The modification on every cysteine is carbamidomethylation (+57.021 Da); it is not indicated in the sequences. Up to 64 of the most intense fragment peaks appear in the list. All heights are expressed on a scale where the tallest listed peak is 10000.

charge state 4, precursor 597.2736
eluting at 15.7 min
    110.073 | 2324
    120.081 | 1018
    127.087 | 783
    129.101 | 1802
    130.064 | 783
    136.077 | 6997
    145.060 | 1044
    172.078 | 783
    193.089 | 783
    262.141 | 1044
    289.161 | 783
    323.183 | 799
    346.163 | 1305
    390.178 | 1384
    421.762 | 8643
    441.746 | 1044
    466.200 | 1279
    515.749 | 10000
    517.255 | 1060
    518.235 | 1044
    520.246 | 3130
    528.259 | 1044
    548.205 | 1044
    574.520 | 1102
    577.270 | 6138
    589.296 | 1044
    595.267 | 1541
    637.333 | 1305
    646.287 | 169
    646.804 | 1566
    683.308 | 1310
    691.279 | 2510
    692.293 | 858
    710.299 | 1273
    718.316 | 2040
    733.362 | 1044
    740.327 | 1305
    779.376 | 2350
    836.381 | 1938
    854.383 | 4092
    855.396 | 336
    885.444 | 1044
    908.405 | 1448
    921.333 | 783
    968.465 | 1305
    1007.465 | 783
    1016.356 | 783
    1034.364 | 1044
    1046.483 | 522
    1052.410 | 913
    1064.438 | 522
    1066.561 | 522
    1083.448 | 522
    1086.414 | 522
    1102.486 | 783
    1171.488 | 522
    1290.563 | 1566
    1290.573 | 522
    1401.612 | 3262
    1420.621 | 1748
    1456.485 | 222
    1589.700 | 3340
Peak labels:
  110.073 imm(H)
  323.183 b3
  390.178 y7++
  595.267 y11++
  637.333 b7
  710.299 y13++
  779.376 y7
  836.381 b9-H2O
  854.383 b9
  908.405 y8
  1102.486 y10
  1171.488 y11-H2O
  1290.563 y12
  1401.612 y13-H2O
  1589.700 y15
Rank 1: KGHGGLSCGLETSGHESNSTQSR
Match confidence: fairly confident
PTMs: only the fixed ones
Monoisotopic mass: 2385.0727 Da
Mass error: -3.1 ppm
Backbone bonds with an ion: 10 of 22
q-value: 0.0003
Protein's organism: Homo sapiens
Neutral mass: 2385.065 Da

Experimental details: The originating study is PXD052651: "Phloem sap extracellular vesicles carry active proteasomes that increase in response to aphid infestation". Sample origin: Cucumis melo var. momordica. Sample conditions: material: phloem sap extracellular vesicles. Proteolysis: trypsin. Mass spectrometer used: TripleTOF 5600.